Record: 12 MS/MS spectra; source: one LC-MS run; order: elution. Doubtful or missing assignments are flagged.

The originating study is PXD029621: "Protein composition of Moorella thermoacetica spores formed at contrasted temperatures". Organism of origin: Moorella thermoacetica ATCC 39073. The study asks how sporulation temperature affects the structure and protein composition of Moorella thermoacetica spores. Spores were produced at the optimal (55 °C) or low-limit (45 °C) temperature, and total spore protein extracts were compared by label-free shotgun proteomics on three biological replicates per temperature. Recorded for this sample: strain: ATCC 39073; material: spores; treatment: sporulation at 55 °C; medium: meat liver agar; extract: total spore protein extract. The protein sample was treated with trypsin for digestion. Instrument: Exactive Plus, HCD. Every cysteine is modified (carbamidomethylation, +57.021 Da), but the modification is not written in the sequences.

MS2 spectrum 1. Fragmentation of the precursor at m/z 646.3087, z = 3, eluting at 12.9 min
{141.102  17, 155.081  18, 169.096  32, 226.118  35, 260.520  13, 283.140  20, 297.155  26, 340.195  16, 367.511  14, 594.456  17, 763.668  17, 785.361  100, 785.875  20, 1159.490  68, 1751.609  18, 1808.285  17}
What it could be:
* GPAAAPANKPDQGDNQETR [90%]
Peak assignments: 1159.490 -> y10; 785.361 -> y14(2+); 155.081 -> b2; 226.118 -> b3; 297.155 -> b4; 141.102 -> internal PA-CO; 169.096 -> internal PA; 283.140 -> internal PAN; 340.195 -> internal NKP

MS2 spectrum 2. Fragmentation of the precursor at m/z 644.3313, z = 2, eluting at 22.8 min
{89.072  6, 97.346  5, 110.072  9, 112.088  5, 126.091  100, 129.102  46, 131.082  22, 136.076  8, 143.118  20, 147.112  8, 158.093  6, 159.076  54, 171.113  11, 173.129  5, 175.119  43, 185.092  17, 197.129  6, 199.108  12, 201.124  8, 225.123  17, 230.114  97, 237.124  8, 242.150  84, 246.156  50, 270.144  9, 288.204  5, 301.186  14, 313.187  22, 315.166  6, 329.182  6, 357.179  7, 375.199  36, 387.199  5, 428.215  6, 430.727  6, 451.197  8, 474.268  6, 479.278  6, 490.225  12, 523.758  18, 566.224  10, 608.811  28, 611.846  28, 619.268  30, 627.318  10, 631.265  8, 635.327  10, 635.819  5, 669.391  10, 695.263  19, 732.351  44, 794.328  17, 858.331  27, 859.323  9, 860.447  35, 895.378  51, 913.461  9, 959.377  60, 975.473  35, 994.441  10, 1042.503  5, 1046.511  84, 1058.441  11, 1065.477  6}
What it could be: not identified
Part of the spectrum fits: SAAVTYEDM[Oxidation]ER/2 at m/z 644.28, with 159.076 -> b2; 175.119 -> y1; 230.114 -> b3; 329.182 -> b4; 451.197 -> y3; 566.224 -> y4; 695.263 -> y5; 858.331 -> y6; 959.377 -> y7; 1058.441 -> y8

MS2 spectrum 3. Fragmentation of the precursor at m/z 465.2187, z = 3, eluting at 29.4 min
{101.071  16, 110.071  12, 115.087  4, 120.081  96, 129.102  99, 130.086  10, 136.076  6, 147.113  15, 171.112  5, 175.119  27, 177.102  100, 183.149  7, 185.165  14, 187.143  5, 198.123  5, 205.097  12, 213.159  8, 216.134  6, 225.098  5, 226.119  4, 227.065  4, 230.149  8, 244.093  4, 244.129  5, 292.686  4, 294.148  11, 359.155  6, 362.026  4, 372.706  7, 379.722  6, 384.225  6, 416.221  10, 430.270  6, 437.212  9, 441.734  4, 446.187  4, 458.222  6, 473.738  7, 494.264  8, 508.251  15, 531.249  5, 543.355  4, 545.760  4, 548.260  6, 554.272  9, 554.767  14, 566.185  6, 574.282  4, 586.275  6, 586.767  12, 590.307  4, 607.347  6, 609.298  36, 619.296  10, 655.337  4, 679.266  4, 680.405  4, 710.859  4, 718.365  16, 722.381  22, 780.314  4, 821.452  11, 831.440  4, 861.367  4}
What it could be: unassigned
Part of the spectrum fits: SKDDKVITAFDR/3 at m/z 465.58, with 175.119 -> y1; 216.134 -> b2; 437.212 -> y3; 446.187 -> b4; 508.251 -> y4; 574.282 -> b5; 609.298 -> y5; 722.381 -> y6; 821.452 -> y7

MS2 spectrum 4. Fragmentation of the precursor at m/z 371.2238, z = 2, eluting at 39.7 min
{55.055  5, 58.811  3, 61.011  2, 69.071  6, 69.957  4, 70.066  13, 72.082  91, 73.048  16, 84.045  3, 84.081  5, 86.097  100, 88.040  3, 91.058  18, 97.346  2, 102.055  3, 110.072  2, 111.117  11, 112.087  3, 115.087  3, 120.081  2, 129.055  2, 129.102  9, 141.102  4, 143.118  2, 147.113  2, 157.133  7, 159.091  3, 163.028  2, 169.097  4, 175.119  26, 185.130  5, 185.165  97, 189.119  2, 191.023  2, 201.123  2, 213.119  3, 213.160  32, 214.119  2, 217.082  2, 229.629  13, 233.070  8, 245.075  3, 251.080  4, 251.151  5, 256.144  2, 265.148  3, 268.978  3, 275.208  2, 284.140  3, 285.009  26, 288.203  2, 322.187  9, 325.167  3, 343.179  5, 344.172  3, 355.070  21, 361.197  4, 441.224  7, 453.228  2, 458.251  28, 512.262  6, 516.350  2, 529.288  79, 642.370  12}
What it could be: unassigned

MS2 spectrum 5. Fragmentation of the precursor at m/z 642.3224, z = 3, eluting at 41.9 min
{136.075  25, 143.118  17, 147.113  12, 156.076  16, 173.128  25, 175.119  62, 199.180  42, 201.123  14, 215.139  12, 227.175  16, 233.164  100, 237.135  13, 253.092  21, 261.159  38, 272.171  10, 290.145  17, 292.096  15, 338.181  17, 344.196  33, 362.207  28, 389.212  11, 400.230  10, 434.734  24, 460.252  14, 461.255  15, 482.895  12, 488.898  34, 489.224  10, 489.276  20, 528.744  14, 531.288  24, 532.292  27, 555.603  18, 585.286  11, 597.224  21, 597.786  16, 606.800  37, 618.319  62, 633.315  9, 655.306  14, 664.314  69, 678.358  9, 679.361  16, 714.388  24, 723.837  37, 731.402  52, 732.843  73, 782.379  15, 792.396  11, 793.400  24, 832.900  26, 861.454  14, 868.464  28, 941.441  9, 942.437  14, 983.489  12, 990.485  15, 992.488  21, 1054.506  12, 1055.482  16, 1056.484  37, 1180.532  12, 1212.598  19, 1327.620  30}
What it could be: not identified

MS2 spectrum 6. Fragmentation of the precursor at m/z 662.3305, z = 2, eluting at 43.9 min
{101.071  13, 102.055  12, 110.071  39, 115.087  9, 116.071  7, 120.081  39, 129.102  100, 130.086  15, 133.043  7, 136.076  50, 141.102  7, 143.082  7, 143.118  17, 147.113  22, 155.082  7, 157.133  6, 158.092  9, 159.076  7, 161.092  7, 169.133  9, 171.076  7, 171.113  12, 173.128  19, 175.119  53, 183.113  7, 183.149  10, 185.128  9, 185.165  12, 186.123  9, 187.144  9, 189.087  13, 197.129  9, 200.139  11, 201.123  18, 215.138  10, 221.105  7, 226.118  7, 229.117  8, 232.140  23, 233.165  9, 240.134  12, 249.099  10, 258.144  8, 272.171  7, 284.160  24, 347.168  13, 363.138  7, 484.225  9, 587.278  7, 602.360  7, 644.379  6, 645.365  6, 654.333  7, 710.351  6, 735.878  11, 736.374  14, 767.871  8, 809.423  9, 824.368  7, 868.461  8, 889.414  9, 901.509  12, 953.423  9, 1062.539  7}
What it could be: unassigned

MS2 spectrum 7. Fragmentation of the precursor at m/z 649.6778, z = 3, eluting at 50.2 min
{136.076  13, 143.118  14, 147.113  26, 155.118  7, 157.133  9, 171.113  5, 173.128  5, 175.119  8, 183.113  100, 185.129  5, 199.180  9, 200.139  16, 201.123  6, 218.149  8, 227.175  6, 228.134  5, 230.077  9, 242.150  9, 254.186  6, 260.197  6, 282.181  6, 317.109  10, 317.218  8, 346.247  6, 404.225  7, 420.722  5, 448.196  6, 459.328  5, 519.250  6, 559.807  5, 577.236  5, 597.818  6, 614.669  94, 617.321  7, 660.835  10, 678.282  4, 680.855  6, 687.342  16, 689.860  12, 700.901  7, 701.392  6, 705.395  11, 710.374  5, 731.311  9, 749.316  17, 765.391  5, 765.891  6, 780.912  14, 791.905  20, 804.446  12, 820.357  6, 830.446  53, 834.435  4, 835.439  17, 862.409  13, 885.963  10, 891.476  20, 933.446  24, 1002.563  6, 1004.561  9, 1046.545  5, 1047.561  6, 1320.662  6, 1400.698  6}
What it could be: no confident match

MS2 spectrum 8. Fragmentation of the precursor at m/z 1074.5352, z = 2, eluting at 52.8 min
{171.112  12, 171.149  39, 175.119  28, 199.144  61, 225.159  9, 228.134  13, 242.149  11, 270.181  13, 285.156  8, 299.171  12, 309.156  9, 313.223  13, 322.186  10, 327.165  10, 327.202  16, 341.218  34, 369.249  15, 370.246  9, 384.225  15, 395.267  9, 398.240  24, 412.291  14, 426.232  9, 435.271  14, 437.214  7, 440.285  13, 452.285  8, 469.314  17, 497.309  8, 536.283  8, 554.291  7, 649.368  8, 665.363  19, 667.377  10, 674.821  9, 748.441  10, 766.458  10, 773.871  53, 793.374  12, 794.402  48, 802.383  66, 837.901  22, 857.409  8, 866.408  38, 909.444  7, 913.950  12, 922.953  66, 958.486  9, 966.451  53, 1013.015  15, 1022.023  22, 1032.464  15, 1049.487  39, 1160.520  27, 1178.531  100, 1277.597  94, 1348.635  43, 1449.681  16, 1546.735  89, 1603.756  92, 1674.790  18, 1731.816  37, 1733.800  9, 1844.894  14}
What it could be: no reliable match

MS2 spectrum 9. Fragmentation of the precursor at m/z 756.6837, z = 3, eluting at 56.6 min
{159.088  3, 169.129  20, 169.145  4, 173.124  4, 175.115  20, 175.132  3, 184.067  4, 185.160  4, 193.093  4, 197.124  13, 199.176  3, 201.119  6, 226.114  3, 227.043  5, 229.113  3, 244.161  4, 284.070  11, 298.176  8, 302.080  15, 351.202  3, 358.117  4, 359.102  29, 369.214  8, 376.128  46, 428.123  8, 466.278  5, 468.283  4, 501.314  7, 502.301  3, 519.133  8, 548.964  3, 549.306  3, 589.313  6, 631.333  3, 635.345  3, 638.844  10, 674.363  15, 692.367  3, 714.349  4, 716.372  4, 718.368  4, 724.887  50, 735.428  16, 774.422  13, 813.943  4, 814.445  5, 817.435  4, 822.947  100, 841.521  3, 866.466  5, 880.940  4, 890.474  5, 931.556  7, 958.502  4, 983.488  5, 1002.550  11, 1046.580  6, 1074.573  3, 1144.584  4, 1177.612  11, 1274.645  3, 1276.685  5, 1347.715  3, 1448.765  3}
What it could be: unidentified

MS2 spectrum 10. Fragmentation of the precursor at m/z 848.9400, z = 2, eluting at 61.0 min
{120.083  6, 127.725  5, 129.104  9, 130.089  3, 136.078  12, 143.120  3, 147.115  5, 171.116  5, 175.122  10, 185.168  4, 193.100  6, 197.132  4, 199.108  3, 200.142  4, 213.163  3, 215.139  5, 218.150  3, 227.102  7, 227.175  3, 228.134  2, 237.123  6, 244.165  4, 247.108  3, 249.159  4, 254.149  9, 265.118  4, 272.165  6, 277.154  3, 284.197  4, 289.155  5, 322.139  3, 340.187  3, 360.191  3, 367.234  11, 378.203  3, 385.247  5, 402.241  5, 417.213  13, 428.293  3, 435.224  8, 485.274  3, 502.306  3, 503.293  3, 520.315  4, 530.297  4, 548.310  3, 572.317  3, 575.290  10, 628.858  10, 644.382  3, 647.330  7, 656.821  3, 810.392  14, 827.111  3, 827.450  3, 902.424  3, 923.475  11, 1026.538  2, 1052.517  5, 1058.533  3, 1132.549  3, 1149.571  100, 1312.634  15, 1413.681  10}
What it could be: not identified

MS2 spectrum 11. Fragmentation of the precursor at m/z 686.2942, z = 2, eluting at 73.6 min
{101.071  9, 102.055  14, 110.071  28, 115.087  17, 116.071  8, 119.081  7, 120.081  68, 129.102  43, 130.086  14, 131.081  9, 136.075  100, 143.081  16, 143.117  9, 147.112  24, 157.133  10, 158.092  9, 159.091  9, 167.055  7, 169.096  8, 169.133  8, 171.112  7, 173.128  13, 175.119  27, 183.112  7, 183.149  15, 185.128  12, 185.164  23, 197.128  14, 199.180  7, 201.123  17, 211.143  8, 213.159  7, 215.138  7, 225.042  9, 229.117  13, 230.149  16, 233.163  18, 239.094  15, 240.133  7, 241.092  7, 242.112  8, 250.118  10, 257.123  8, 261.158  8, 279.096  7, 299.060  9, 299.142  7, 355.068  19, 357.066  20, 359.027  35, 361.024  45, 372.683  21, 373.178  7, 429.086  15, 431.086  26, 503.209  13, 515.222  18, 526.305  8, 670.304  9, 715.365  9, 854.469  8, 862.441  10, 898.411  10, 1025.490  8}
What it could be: no peptide assigned

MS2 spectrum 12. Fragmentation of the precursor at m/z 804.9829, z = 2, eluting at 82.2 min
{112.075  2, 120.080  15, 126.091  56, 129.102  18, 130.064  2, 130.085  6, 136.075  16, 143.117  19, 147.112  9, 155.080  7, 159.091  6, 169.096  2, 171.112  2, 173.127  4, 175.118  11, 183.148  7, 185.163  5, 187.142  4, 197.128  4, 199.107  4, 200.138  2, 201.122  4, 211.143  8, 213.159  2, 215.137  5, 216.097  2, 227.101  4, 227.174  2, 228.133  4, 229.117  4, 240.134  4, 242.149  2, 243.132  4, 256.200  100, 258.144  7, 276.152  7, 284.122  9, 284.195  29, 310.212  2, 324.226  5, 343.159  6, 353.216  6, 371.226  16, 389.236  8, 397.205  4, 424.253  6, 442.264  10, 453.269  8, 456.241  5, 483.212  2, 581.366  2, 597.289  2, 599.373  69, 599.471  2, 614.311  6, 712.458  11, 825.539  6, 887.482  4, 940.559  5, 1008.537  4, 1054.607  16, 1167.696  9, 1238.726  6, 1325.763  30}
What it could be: no reliable match